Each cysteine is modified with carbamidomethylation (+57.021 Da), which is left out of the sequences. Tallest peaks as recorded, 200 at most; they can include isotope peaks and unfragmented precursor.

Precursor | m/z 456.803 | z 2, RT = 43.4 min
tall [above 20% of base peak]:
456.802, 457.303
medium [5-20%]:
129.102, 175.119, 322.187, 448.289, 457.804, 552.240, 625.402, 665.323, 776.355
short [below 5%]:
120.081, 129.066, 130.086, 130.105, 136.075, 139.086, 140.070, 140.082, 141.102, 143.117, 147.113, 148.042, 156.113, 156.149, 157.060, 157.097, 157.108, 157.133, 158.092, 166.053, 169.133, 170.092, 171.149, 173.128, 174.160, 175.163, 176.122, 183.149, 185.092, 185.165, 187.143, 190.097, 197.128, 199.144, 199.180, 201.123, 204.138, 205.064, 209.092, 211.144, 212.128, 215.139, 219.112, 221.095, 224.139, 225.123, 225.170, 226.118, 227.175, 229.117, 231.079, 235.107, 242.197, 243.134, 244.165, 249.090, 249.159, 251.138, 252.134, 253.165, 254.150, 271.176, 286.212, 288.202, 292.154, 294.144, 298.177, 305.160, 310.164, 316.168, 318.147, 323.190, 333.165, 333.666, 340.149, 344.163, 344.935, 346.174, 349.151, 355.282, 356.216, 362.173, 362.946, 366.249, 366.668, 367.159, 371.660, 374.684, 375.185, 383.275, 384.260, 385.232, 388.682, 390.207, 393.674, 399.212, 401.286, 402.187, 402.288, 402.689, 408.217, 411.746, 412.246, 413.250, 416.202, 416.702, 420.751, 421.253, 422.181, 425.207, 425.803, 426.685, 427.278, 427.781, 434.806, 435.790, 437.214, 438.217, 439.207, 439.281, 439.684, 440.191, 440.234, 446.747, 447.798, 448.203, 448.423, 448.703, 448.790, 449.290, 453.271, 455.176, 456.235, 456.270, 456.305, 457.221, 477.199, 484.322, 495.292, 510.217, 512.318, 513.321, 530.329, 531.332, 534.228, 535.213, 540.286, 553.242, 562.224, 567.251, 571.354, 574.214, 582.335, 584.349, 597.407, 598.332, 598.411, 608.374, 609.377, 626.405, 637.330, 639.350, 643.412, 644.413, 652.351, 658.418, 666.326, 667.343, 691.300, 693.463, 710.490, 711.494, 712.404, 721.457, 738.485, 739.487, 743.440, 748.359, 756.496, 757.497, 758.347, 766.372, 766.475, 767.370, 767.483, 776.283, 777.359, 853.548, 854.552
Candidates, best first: {"RLIELIR": "98%"}
Molecular formula: C41H77N13O10
Monoisotopic mass: 911.5916 Da
Share of listed intensity explained: 60%
Bond coverage: 6 of 6
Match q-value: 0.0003
Precursor neutral mass: 911.591 Da
Order not shown by the fragments: none
Ions assigned: 175.119 is y1 +R, 288.202 is y2 +I, 401.286 is y3 +L, 530.329 is y4 +E, 643.412 is y5 +I, 756.496 is y6 +L, 383.275 is b3 +RLI, 512.318 is b4 +E, 625.402 is b5 +L, 738.485 is b6 +I, 157.108 is y1-H2O, 158.092 is y1-NH3, 271.176 is y2-NH3, 384.260 is y3-NH3, 253.165 is b2-NH3, 366.249 is b3-NH3, 495.292 is b4-NH3, 608.374 is b5-NH3, 721.457 is b6-NH3, 242.197 is a2, 355.282 is a3, 484.322 is a4, 597.407 is a5, 710.490 is a6, 447.798 is p-H2O++, 448.289 is p-NH3++, 456.802 is p++, 356.216 is int LIE, 176.122 is y1 isotope, 402.288 is y3 isotope, 448.790 is p-NH3++ isotope, 449.290 is p-NH3++ 2nd isotope, 457.303 is p++ isotope, 457.804 is p++ 2nd isotope, 513.321 is b4 isotope, 531.332 is y4 isotope, 598.411 is a5 isotope, 609.377 is b5-NH3 isotope, 626.405 is b5 isotope, 644.413 is y5 isotope, 711.494 is a6 isotope, 739.487 is b6 isotope, 757.497 is y6 isotope

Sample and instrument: organism=Candida albicans. Proteomic identification of proteins carried by extracellular vesicles isolated from 48-h biofilms of Candida albicans, used to study the vesicles' roles in caspofungin tolerance, biofilm detachment and proteolytic activity. The deposited run covers vesicles from strain SC5314. Cleaved with trypsin. Recorded on Q Exactive HF.